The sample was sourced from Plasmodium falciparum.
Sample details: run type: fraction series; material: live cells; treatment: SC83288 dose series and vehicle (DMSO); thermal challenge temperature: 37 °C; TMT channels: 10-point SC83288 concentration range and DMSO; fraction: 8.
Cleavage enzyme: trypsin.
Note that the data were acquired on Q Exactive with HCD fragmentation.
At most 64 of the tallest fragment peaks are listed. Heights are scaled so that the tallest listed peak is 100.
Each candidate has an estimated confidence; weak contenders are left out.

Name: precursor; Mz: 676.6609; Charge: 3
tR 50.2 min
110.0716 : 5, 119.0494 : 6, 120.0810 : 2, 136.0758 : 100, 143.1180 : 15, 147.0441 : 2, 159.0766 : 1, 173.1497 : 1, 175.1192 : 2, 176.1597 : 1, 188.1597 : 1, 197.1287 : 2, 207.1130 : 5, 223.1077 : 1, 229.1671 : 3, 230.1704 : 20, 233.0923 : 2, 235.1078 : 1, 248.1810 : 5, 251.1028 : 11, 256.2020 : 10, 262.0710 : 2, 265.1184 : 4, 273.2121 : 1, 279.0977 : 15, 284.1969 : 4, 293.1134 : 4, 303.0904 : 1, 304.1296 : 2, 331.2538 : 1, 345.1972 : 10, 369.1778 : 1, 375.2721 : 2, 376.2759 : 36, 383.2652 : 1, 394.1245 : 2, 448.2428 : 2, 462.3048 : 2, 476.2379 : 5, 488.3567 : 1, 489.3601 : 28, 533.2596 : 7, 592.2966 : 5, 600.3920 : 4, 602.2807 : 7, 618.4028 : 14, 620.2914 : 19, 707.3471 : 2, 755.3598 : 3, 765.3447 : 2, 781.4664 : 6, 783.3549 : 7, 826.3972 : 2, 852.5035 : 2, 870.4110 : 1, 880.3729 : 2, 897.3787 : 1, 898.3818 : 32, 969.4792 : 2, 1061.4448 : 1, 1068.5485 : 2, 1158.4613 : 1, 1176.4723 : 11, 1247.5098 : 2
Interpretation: [TMT6plex]-DMGSYDYDAYELK[TMT6plex], 0.99
Chemical formula: C85[13C]8H136N16[15N]2O30S
Monoisotopic mass: 2026.9600 Da
Precursor mass error: +0.5 ppm
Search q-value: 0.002
Source protein: AMMECR1 domain-containing protein (PF3D7_1333400, C0H5F2)
Protein's organism: Plasmodium falciparum
Measured neutral mass: 2026.961 Da
Order not fixed by the main ion series: none
Fragment matches: 136.0758 imm(Y); 376.2759 y1; 898.3818 b6; 489.3601 y2; 230.1704 tag ion; 620.2914 b4; 279.0977 internal YD; 618.4028 y3; 1176.4723 b8; 251.1028 internal SY; 345.1972 b1; 602.2807 b4-H2O; 533.2596 b3; 783.3549 b5; 781.4664 y4; 592.2966 a4; 207.1130 internal AY-CO; 476.2379 b2; 265.1184 internal YE-CO; 600.3920 y3-H2O; 293.1134 internal YE; 755.3598 a5; 394.1245 internal DYD; 448.2428 a2; 765.3447 b5-H2O; 1247.5098 b9; 852.5035 y5; 233.0923 internal SY-H2O; 880.3729 b6-H2O; 235.1078 internal AY; 1061.4448 b7; 223.1077 internal SY-CO; 1158.4613 b8-H2O